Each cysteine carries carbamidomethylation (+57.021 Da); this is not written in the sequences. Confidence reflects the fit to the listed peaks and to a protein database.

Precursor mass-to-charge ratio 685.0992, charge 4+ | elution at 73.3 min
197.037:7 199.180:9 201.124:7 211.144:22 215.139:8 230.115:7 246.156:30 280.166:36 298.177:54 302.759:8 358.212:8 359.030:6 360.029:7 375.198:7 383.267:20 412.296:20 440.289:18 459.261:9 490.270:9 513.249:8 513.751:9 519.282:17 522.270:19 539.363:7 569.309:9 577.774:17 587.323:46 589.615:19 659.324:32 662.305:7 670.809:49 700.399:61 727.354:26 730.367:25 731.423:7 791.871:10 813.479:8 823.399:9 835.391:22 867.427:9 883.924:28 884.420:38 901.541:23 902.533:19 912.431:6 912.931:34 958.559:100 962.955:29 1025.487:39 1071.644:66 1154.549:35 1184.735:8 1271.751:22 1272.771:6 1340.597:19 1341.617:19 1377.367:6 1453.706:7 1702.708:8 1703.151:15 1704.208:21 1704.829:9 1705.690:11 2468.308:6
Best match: PIFTQLLTGPSELWEGTHAHFEAR
Reliability: 0.99
PTMs: none
Formula: C126H185N33O36
Calculated mass: 2736.3660 Da
Explained intensity: 53%
Cleavages seen: 20 of 23
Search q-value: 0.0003
Protein: Titin (sls, Q9I7U4)
Assignments: 211.144 [b2+], 215.139 [internal LT], 230.115 [internal TQ], 246.156 [y2+], 358.212 [b3+], 375.198 [y3+], 459.261 [b4+], 490.270 [internal IFTQ], 513.249 [y9++], 513.751 [y9++ 13C], 522.270 [y4+], 569.309 [b5-H2O+], 577.774 [y10++], 587.323 [b5+], 589.615 [y15+++], 659.324 [y5+], 662.305 [y11-NH3++], 670.809 [y11++], 700.399 [b6+], 727.354 [y12++], 730.367 [y6+], 791.871 [y13++], 813.479 [b7+], 835.391 [y14++], 867.427 [y7+], 883.924 [y15++], 884.420 [y15++ 13C], 912.431 [y16++], 962.955 [y17++], 1025.487 [y9+], 1154.549 [y10+], 1340.597 [y11+], 1453.706 [y12+]

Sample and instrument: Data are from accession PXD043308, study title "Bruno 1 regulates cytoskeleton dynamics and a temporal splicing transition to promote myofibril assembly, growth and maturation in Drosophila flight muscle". The sample originates from Drosophila melanogaster. Recorded for this sample: material: flight muscle. Peptides were generated by digestion with trypsin. Acquisition: HCD on Q Exactive HF.